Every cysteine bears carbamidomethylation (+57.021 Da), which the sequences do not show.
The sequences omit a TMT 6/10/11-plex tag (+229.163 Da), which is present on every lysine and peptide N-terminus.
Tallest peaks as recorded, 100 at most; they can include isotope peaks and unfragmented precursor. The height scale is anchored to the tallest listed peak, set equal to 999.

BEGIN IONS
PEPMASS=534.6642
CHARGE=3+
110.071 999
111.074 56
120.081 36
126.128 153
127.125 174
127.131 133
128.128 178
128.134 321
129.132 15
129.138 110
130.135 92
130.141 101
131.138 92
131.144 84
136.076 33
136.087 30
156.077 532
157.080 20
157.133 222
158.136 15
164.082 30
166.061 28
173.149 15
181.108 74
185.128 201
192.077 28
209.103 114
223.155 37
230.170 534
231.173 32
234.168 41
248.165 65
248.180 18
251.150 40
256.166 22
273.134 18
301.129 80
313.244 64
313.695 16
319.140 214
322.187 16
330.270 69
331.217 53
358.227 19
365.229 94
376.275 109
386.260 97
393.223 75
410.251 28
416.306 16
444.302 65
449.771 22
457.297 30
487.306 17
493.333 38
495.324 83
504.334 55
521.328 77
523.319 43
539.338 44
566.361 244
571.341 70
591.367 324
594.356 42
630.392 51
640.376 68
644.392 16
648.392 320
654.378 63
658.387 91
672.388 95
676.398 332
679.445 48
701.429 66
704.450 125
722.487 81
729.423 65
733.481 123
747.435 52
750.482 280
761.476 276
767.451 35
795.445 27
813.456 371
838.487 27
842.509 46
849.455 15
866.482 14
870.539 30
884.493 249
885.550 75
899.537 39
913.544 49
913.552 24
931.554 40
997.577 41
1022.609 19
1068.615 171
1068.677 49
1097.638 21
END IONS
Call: TLFGLHLSQK, very strong
Calculated mass: 1600.9707 Da | Error: +0.1 ppm | Intensity explained: 45% | Protein match: Bifunctional purine biosynthesis protein ATIC (ATIC, P31939) | Residues: 380-389 | Observed mass: 1600.971 Da | Order not shown by the fragments: L7-S8
Ion assignments: Imm-H = 110.07, Imm-H isotope = 111.07, Imm-F = 120.08, reporter ion = 126.13, reporter ion = 127.13, reporter ion = 127.13, reporter ion = 128.13, reporter ion = 128.13, reporter ion = 129.13, reporter ion = 129.14, reporter ion = 130.14, reporter ion = 130.14, reporter ion = 131.14, reporter ion = 131.14, cleaved tag = 230.17, cleaved tag isotope = 231.17, b(1) = 331.22, y(1) = 376.28, a(2) = 416.31, b(2) = 444.30, b(6)++ = 449.77, y(2)-NH3 = 487.31, y(2) = 504.33, b(3) = 591.37, b(4) = 648.39, y(4) = 704.45, a(5) = 733.48, b(5) = 761.48

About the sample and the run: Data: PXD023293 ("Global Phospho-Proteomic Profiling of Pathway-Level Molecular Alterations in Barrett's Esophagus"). Taxonomy: Homo sapiens. Sample details: material: esophageal biopsy; multiplexed: Barrett's esophagus, paired adjacent normal and non-Barrett's control biopsies. The digest was prepared with trypsin. Mass spectrometer used: Q Exactive HF-X. Processing: isotope clusters collapsed and converted to charge 1; other peaks left as measured.